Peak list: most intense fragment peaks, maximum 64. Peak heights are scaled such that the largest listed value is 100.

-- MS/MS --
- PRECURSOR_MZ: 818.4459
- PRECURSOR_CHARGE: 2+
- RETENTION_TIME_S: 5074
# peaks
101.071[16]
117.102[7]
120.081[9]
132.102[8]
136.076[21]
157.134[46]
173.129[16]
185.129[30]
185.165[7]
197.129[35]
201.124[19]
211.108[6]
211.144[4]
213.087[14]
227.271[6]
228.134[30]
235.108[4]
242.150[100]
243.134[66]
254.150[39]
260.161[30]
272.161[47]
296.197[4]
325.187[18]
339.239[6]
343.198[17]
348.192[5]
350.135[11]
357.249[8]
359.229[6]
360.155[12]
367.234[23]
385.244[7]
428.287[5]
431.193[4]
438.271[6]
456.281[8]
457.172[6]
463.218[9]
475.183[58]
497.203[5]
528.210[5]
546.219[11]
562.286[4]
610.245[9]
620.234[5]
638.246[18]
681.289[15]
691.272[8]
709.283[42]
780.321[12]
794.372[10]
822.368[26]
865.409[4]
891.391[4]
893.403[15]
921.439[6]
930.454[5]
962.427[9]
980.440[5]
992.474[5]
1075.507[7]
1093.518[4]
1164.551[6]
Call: AISIAPDFDYALVQI, toss-up, 45%; or AISLAPDFDYALVQI, toss-up, 45%
Leucine and isoleucine cannot be told apart here.
Measured neutral mass: 1634.877 Da
Interpreted peaks (first sequence): y1 = 132.102; y2 = 260.161; y3 = 359.229; b2 = 185.129; b3 = 272.161; b4 = 385.244; b5 = 456.281; b9 = 930.454; b10 = 1093.518; b11 = 1164.551; y2-H2O = 242.150; y2-NH3 = 243.134; b3-H2O = 254.150; b4-H2O = 367.234; b5-H2O = 438.271; b10-H2O = 1075.507; a2 = 157.134; a4 = 357.249; a5 = 428.287; int(YAL) = 348.192; int(DYA) = 350.135; int(PDF) = 360.155; int(APDF) = 431.193; int(DYAL) = 463.218; int(PDFD) = 475.183; int(FDYA) = 497.203; int(PDFDY) = 638.246; int(PDFDYA) = 709.283; imm(Q) = 101.071; imm(F) = 120.081; imm(Y) = 136.076

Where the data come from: Proteolytic enzyme: trypsin. Fragment ions were generated by HCD.